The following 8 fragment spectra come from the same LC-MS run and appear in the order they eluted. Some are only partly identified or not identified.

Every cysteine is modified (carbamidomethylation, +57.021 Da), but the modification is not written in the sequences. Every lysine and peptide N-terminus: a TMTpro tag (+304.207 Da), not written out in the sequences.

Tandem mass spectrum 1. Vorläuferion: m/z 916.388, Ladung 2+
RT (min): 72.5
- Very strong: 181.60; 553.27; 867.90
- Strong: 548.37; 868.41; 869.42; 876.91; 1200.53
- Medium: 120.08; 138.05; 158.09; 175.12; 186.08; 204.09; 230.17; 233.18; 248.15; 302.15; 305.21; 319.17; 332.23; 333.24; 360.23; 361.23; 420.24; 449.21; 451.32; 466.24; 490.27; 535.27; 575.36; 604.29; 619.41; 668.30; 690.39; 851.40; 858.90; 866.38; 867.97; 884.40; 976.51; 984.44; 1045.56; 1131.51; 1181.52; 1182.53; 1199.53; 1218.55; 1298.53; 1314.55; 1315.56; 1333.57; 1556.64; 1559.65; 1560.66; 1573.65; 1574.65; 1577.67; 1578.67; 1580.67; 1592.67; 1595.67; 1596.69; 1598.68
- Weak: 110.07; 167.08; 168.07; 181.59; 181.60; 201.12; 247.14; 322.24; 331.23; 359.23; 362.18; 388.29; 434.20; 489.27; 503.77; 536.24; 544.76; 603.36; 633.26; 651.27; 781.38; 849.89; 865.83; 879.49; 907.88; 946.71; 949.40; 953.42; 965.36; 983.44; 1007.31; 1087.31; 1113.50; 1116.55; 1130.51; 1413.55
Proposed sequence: DDS[Phospho]FDSLDSFGSR (99%)
Interpreted peaks: 553.27 = y5 | 869.42 = y8 M+1 | 868.41 = y8 | 535.27 = b2 | 420.24 = b1 | 175.12 = y1 | 604.29 = b3-H3PO4 | 1199.53 = y11-H3PO4 | 305.21 = whole tag | 466.24 = y4 | 866.38 = b5-H3PO4 | 1314.55 = y12-H3PO4 | 302.15 = y3-NH3 | 1181.52 = b8-H3PO4 | 668.30 = y6 | 319.17 = y3 | 449.21 = y4-NH3 | 158.09 = y1-NH3 | 120.08 = Imm-F | 907.88 = precursor-NH3(2+) | 651.27 = y6-NH3 | 953.42 = b6-H3PO4 | 1130.51 = y10 | 983.44 = y9 | 536.24 = y5-NH3 | 781.38 = y7

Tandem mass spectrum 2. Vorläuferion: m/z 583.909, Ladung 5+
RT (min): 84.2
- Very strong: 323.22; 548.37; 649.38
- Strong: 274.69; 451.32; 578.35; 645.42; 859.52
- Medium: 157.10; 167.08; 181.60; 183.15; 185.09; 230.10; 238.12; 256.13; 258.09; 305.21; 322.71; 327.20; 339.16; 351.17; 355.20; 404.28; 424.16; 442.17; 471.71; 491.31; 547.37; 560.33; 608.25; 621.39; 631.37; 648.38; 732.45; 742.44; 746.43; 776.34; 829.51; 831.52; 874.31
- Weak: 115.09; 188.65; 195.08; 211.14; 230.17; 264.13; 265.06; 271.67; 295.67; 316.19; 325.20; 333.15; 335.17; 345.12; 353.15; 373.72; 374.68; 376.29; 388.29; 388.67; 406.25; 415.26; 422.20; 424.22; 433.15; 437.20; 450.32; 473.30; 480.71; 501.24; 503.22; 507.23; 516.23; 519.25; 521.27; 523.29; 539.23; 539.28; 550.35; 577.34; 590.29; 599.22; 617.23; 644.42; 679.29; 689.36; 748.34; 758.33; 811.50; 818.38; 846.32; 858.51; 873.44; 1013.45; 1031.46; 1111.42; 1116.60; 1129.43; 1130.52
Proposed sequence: VSSAPIPCPS[Phospho]PSPAPSAVPSPPK (50%); VSSAPIPCPSPS[Phospho]PAPSAVPSPPK (35%); VSSAPIPCPSPSPAPS[Phospho]AVPSPPK (15%)
The fragments leave the site open.
Interpreted peaks (top candidate): 649.38 = b4 | 323.22 = y3(2+) | 548.37 = y2 | 645.42 = y3 | 859.52 = b6 | 274.69 = y2(2+) | 451.32 = y1 | 578.35 = b3 | 560.33 = b3-H2O | 167.08 = internal PS-H2O | 829.51 = y5 | 258.09 = internal PC | 256.13 = internal SAP | 238.12 = internal SAP-H2O | 404.28 = b1 | 631.37 = b4-H2O | 185.09 = internal PS | 621.39 = a4 | 355.20 = internal PSAV | 157.10 = internal PS-CO | 831.52 = a6 | 732.45 = y4 | 746.43 = b5 | 491.31 = b2 | 183.15 = internal PI-CO | 305.21 = whole tag | 230.10 = internal PC-CO | 376.29 = a1 | 415.26 = y5(2+) | 550.35 = a3 | 811.50 = y5-H2O | 265.06 = internal PS[Phospho] | 539.28 = internal PSAVPS | 473.30 = b2-H2O | 523.29 = internal PAPSAV | 1116.60 = b8 | 424.22 = internal PAPSA | 406.25 = y5-H2O(2+) | 211.14 = internal PI | 617.23 = internal PS[Phospho]PSPA

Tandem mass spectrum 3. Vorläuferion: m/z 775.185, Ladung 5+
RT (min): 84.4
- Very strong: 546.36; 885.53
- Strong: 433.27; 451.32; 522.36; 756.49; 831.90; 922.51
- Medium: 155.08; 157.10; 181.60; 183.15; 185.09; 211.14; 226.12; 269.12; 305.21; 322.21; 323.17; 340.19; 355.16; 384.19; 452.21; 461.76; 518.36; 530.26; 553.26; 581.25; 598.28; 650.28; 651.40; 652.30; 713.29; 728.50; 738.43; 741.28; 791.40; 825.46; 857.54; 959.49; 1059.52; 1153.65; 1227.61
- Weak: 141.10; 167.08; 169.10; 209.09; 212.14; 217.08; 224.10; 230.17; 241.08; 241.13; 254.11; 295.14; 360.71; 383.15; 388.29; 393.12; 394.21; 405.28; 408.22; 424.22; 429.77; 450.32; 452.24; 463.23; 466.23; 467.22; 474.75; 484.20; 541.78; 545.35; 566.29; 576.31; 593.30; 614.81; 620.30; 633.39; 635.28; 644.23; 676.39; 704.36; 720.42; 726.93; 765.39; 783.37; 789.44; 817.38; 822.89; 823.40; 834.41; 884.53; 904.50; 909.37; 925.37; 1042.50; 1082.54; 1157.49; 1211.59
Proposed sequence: QLPLEPGNPTGQIS[Phospho]PQPAPPQEECPSSEAK (90%); QLPLEPGNPT[Phospho]GQISPQPAPPQEECPSSEAK (5%)
The fragments leave the site open.
Interpreted peaks (top candidate): 546.36 = b2 | 885.53 = b5 | 522.36 = y2 | 433.27 = b1 | 451.32 = y1 | 831.90 = y12(2+) | 922.51 = y6 | 756.49 = b4 | 581.25 = internal PPQEE | 738.43 = y4 | 452.21 = internal PPQE | 461.76 = y6(2+) | 269.12 = internal PGN | 741.28 = internal PPQEEC | 651.40 = y3 | 825.46 = y5 | 226.12 = internal PQ | 323.17 = internal PQP | 518.36 = a2 | 1153.65 = b8 | 340.19 = internal PLE | 305.21 = whole tag | 857.54 = a5 | 384.19 = internal PTGQ | 728.50 = a4 | 185.09 = internal PS | 155.08 = internal PG | 157.10 = internal PS-CO | 183.15 = internal LP-CO | 355.16 = internal PQE | 211.14 = internal LP | 1082.54 = y7 | 167.08 = internal PS-H2O | 484.20 = internal PQEE | 169.10 = internal PA | 405.28 = a1 | 823.40 = y12-H2O(2+) M+1 | 541.78 = y7(2+) | 904.50 = y6-H2O | 393.12 = internal S[Phospho]PQ | 633.39 = y3-H2O | 467.22 = internal PGNPT | 141.10 = internal PA-CO | 217.08 = internal SE | 1211.59 = y8 | 822.89 = y12-H2O(2+) | 720.42 = y4-H2O | 783.37 = y11(2+) | 394.21 = internal PQPA | 644.23 = internal PQEEC | 360.71 = y4-H2O(2+) | 620.30 = internal PAPPQE

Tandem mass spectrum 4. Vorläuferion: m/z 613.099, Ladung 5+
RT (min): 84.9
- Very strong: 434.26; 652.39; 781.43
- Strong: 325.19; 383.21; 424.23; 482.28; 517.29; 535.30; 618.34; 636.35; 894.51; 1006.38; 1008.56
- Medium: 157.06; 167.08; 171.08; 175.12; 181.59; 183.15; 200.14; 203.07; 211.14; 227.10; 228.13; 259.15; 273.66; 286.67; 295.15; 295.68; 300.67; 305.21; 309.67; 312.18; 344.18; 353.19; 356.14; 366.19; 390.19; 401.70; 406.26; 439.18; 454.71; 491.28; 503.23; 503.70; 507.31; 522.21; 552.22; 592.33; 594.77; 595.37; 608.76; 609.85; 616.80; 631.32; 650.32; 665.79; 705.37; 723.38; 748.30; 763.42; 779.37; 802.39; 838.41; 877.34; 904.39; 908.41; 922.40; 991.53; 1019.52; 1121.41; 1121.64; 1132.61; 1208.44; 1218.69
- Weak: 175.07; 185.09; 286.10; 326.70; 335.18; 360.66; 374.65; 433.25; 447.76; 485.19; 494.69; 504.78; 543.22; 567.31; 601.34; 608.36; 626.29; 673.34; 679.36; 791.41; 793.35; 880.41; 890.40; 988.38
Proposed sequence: ETTSDPSRT[Phospho]PEEEPLNLEGLVAHR (65%); ETTSDPS[Phospho]RTPEEEPLNLEGLVAHR (35%)
The fragments leave the site open.
Interpreted peaks (top candidate): 652.39 = y6 | 781.43 = y7 | 434.26 = b1 | 535.30 = b2 | 517.29 = b2-H2O | 1008.56 = y9 | 482.28 = y4 | 383.21 = y3 | 894.51 = y8 | 325.19 = internal PLN | 618.34 = b3-H2O | 636.35 = b3 | 838.41 = b5 | 175.12 = y1 | 183.15 = internal PL-CO | 609.85 = y11(2+) | 406.26 = a1 | 595.37 = y5 | 305.21 = whole tag | 705.37 = b4-H2O | 312.18 = y2 | 1218.69 = y11 | 1121.64 = y10 | 200.14 = internal LN-CO | 211.14 = internal PL | 763.42 = y7-H2O | 991.53 = y9-NH3 | 522.21 = internal PSRT[Phospho] | 228.13 = internal LN | 203.07 = internal SD | 356.14 = internal PEE | 167.08 = internal PS-H2O | 748.30 = internal PSRT[Phospho]PE | 507.31 = a2 | 723.38 = b4 | 227.10 = internal PE | 295.15 = y2-NH3 | 631.32 = b9-H3PO4(2+) | 922.40 = b13(2+) | 366.19 = y3-NH3 | 608.36 = a3 | 185.09 = internal PS | 793.35 = b11(2+) | 447.76 = y8(2+) | 504.78 = y9(2+) | 601.34 = y11-NH3(2+) | 485.19 = internal PEEE | 567.31 = internal PLNLE | 175.07 = internal SD-CO | 326.70 = y6(2+)

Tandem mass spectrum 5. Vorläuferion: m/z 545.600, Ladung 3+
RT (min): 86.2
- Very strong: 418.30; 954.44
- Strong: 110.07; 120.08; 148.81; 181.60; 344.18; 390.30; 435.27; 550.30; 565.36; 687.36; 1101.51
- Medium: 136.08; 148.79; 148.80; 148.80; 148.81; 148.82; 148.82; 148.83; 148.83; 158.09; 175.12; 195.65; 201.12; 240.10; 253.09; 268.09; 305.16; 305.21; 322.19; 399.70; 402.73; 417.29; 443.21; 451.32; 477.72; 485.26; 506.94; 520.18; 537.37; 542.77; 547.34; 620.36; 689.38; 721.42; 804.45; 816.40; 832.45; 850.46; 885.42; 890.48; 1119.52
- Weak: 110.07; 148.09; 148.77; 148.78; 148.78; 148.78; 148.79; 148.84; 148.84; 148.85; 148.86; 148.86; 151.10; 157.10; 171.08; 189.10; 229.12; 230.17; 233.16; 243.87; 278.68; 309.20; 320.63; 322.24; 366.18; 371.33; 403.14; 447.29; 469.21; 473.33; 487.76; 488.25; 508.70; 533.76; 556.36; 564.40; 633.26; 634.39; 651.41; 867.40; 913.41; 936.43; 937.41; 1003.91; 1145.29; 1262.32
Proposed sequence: IFSS[Phospho]EHDIFR (98%)
Interpreted peaks: 418.30 = b1 | 550.30 = y4 | 120.08 = Imm-F | 435.27 = y3 | 344.18 = y5(2+) | 565.36 = b2 | 390.30 = a1 | 110.07 = Imm-H | 687.36 = y5 | 175.12 = y1 | 305.21 = whole tag | 322.19 = y2 | 885.42 = y7-H3PO4 | 443.21 = y7-H3PO4(2+) | 158.09 = y1-NH3 | 1119.52 = y9-H3PO4 | 721.42 = b4-H3PO4 | 253.09 = internal HD | 816.40 = y6 | 305.16 = y2-NH3 | 537.37 = a2 | 201.12 = internal DI-CO | 399.70 = y6-H2O(2+) | 850.46 = b5-H3PO4 | 634.39 = b3-H2O | 366.18 = internal HDI | 229.12 = internal DI

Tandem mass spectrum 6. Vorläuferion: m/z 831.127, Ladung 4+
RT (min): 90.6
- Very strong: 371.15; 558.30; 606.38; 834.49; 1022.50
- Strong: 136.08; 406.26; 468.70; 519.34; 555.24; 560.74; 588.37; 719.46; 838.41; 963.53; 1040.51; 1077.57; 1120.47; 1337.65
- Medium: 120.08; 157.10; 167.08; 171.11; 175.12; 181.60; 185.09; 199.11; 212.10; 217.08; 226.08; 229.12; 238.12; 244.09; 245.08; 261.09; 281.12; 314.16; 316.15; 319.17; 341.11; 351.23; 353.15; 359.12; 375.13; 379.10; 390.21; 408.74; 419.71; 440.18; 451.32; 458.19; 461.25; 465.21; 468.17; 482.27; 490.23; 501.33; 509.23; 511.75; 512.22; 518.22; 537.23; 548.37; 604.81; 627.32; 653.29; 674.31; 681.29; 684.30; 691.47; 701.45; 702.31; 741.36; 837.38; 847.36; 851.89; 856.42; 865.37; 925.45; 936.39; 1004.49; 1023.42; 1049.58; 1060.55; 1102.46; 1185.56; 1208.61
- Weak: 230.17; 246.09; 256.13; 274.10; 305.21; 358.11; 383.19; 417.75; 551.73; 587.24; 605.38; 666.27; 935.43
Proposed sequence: TISIDENMEPSPTGDFYPSPNS[Phospho]PAAGSR (99%)
Interpreted peaks: 1022.50 = y11-H3PO4 | 558.30 = y6 | 834.49 = b5 | 606.38 = b3 | 371.15 = internal PTGD | 719.46 = b4 | 519.34 = b2 | 963.53 = b6 | 1077.57 = b7 | 136.08 = Imm-Y | 838.41 = y9-H3PO4 | 1120.47 = y11 | 468.70 = y9(2+) | 1337.65 = b9 | 555.24 = internal PSPTGD | 406.26 = b1 | 588.37 = b3-H2O | 560.74 = y11(2+) | 701.45 = b4-H2O | 120.08 = Imm-F | 245.08 = internal DE | 936.39 = y9 | 627.32 = y7-H3PO4 | 390.21 = y4 | 185.09 = internal PS | 157.10 = internal PS-CO | 319.17 = y3 | 419.71 = y9-H3PO4(2+) | 314.16 = y7-H3PO4(2+) | 925.45 = y10-H3PO4 | 1208.61 = b8 | 741.36 = y8-H3PO4 | 359.12 = internal DEN | 518.22 = internal PTGDF | 316.15 = internal SID | 167.08 = internal PS-H2O | 199.11 = internal PT | 212.10 = internal PN | 226.08 = internal EN-H2O | 681.29 = internal PTGDFY | 461.25 = y5 | 691.47 = a4 | 1185.56 = y12-H3PO4 | 1102.46 = y11-H2O | 217.08 = internal DE-CO | 244.09 = internal EN | 261.09 = internal ME | 238.12 = internal PTG-H2O | 511.75 = y11-H3PO4(2+) | 1049.58 = a7 | 341.11 = internal DEN-H2O | 175.12 = y1 | 171.11 = internal PT-CO | 375.13 = internal ENM | 229.12 = internal ID | 1023.42 = y10 | 851.89 = y17-H3PO4(2+) | 1060.55 = b7-NH3 | 501.33 = b2-H2O | 379.10 = internal PNS[Phospho] | 512.22 = y10(2+) | 551.73 = y11-H2O(2+) | 246.09 = internal NM | 274.10 = internal TGD | 383.19 = internal PSPT | 256.13 = internal PTG | 305.21 = whole tag

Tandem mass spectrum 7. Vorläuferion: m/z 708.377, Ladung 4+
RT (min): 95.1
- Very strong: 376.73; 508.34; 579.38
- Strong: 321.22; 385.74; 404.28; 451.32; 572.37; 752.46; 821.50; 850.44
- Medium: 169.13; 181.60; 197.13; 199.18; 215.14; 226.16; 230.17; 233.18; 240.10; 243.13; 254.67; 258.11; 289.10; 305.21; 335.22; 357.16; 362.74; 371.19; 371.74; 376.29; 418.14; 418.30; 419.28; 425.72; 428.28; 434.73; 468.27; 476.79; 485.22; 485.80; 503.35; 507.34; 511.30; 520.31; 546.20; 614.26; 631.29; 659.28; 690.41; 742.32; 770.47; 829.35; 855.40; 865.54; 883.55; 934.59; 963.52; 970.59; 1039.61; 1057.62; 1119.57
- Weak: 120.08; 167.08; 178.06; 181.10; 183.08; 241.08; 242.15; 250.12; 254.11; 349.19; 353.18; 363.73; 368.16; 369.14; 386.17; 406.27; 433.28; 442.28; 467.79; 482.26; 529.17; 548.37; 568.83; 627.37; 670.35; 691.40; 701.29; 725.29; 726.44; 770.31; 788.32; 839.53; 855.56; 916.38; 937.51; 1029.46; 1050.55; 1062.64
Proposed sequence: VVS[Phospho]PTISSPVCQEQLIEAGK (99%)
Interpreted peaks: 508.34 = y2 | 579.38 = y3 | 850.44 = b5-H2O | 572.37 = b3-H3PO4 | 404.28 = b1 | 451.32 = y1 | 821.50 = y5 | 503.35 = b2 | 742.32 = internal PVCQEQ | 289.10 = internal CQ | 770.47 = b5-H3PO4 | 690.41 = y4-H2O | 418.14 = internal CQE | 357.16 = internal PVC | 305.21 = whole tag | 883.55 = b6-H3PO4 | 376.29 = a1 | 546.20 = internal CQEQ | 614.26 = internal PVCQE | 485.22 = internal PVCQ | 169.13 = internal PV-CO | 1057.62 = b8-H3PO4 | 243.13 = internal IE | 258.11 = internal QE | 963.52 = b6-H2O | 934.59 = y6 | 197.13 = internal PV | 371.19 = internal EQL | 240.10 = internal QE-H2O | 215.14 = internal TI | 970.59 = b7-H3PO4 | 254.67 = y2(2+) | 226.16 = y1(2+) | 691.40 = y4-NH3 | 1062.64 = y7 | 386.17 = internal QEQ | 670.35 = b3 | 353.18 = internal EQL-H2O | 242.15 = internal QL | 368.16 = internal QEQ-H2O | 1050.55 = b7-H2O

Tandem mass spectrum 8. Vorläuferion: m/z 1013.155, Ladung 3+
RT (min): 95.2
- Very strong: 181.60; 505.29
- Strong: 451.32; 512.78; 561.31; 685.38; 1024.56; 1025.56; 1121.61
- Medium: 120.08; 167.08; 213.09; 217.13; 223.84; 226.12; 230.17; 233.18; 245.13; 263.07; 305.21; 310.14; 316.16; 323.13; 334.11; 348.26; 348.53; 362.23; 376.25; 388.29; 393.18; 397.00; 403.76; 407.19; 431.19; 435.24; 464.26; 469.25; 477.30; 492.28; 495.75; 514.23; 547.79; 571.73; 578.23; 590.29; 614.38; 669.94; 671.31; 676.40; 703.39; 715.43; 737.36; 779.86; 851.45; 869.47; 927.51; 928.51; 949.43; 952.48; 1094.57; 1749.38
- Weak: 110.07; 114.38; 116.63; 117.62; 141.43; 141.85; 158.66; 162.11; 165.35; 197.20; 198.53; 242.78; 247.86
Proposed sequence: AEPTPS[Phospho]PQFPFADM[Oxidation]PPPDTYK (95%); AEPT[Phospho]PSPQFPFADM[Oxidation]PPPDTYK (5%)
The fragments leave the site open.
Interpreted peaks (top candidate): 505.29 = b2 | 512.78 = y6(2+) | 1121.61 = y7 | 685.38 = b4-H2O | 451.32 = y1 | 1025.56 = y6 M+1 | 1024.56 = y6 | 561.31 = y7(2+) | 715.43 = y3 | 928.51 = y5 M+1 | 431.19 = internal PFAD | 217.13 = internal FP-CO | 927.51 = y5 | 703.39 = b4 | 376.25 = b1 | 226.12 = internal PQ | 245.13 = internal FP | 1094.57 = b8-H3PO4 | 869.47 = b6-H3PO4 | 305.21 = whole tag | 578.23 = internal PFADM[Oxidation] | 464.26 = y5(2+) | 949.43 = b6-H2O | 614.38 = y2 | 407.19 = internal PPPD | 310.14 = internal PPD | 263.07 = internal DM[Oxidation] | 316.16 = internal PFA | 348.26 = a1 | 477.30 = a2 | 120.08 = Imm-F | 334.11 = internal ADM[Oxidation] | 213.09 = internal PD

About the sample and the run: Sample from Mus musculus. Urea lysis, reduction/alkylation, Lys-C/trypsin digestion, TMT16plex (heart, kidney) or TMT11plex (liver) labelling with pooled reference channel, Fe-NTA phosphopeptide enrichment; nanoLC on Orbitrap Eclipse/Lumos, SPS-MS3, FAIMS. Recorded for this sample: strain: Collaborative Cross strains (mixed in multiplex); material: heart; treatment: fasted 6 hours; extract: Fe-NTA phosphopeptide enrichment; multiplexed samples: male and female mice of 58 Collaborative Cross strains plus pooled reference. Protease: trypsin. Precursors were fragmented using HCD.